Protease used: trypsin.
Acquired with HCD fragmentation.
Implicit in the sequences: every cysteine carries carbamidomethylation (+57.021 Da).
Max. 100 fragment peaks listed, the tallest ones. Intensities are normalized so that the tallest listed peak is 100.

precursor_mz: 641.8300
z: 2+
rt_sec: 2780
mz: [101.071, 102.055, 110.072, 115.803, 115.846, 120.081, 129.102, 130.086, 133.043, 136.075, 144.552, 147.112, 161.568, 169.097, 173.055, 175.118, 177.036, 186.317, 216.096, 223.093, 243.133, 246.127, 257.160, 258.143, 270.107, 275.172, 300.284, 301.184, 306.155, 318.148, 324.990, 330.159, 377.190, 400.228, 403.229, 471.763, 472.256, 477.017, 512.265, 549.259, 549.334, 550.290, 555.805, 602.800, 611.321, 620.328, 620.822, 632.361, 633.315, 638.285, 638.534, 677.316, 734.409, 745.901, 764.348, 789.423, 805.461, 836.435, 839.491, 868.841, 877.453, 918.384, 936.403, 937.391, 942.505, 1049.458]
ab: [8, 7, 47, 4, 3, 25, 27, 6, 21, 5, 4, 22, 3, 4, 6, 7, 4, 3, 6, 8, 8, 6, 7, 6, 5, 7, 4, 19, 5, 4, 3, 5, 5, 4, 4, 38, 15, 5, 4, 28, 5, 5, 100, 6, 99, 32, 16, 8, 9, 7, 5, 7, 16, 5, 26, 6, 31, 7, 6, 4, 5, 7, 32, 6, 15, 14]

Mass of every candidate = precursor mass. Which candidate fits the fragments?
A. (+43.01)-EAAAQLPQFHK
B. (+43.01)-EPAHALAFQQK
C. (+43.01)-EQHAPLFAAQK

B, i.e. (+43.01)-EPAHALAFQQK. For the b and y ions, the match counts are 3 for A, 11 for B and 4 for C.

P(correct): 99%
Peak annotations: Q immonium 101.071, E immonium 102.055, H immonium 110.072, F immonium 120.081, y1-H2O 129.102, y1-NH3 130.086, y1 147.112, b1 173.055, y2-H2O 257.160, y2-NH3 258.143, b2 270.107, y2 275.172, int(PAH) 306.155, int(PAHA) 377.190, y3 403.229, y8++ 471.763, y4 550.290, y10++ 555.805, p-NH3++ 633.315, y6 734.409, y7 805.461, y8 942.505